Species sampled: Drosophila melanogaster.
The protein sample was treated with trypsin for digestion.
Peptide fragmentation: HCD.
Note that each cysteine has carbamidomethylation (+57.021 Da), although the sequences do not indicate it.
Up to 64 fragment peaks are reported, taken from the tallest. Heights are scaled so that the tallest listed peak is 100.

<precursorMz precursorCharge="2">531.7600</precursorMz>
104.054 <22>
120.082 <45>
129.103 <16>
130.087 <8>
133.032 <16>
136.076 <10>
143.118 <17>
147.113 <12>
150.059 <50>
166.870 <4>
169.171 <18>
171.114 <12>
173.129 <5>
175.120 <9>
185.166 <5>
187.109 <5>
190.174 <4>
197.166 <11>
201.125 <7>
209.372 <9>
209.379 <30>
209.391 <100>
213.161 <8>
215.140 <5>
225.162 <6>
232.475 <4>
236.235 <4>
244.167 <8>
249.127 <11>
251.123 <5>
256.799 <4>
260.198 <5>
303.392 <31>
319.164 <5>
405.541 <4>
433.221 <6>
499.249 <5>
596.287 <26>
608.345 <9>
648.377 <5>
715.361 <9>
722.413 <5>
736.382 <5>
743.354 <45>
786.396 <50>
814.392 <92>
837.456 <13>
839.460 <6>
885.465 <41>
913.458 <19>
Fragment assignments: imm(M) at 104.05 | imm(F) at 120.08 | imm(Y) at 136.08 | y1 at 150.06 | y2 at 249.13 | b3 at 433.22 | b4 at 596.29 | a5 at 715.36 | b5 at 743.35 | a6 at 786.40 | b6 at 814.39 | a7 at 885.47 | b7 at 913.46
Putative peptide: REFYFAVM (98%)
Mods: none
Theoretical neutral mass: 1061.5004 Da
Precursor mass error: +4.7 ppm
Cleavages seen: 5 of 7
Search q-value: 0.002
Precursor neutral mass: 1061.505 Da
Termini: one end was not made by the enzyme
Order not shown by the fragments: R1-F3